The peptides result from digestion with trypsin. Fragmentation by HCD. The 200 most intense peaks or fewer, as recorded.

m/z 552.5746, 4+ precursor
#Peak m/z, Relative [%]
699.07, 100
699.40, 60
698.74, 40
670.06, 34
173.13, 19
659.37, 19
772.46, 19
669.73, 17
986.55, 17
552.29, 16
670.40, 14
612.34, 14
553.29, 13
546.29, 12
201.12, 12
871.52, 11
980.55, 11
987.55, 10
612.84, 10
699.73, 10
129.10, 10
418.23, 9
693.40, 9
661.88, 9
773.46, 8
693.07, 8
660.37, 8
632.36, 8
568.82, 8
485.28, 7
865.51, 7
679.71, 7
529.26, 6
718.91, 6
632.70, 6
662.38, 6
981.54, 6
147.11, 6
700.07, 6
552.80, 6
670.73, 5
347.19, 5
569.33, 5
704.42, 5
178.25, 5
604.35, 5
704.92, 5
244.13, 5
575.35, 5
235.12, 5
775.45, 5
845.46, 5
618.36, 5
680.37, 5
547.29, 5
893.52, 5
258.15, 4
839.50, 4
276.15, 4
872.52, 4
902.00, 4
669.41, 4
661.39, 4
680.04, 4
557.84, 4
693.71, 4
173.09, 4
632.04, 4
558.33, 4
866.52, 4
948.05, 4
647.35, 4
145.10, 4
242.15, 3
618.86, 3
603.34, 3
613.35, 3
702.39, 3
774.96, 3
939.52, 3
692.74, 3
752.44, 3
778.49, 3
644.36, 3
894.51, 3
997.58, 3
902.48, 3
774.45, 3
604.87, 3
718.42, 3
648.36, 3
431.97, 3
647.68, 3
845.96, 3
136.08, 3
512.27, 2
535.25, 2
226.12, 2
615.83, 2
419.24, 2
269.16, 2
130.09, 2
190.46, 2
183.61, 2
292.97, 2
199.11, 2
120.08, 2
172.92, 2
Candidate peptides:
  ISLQRPLGLDKDVLLQAAEK [secure, 99%]
Chemical formula: C98H171N27O30
Calculated monoisotopic mass: 2206.2685 Da
Precursor error: +0.4 ppm
Intensity explained: 38%
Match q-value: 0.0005
Observed mass: 2206.269 Da
Cleavage: one end was not made by the enzyme
Matched peaks:
y1	147.11
y2	276.15
y3	347.19
y4	418.23
y5	546.29
y6	659.37
y7	772.46
y8	871.52
y9	986.55
y17^3	632.04
y18^3	669.73
y19^3	698.74
b2	201.12
b8	865.51
b13^2	718.42
b14^2	774.96
y1-H2O	129.10
y1-NH3	130.09
y2-H2O	258.15
y5-NH3	529.26
b12-NH3^2	660.37
a2	173.13
y18^3 13C	670.06
y18^3 13C2	670.40
y18^3 13C3	670.73
y7 13C	773.46
y7 13C2	774.45
b8 13C	866.52
y8 13C	872.52
y9 13C	987.55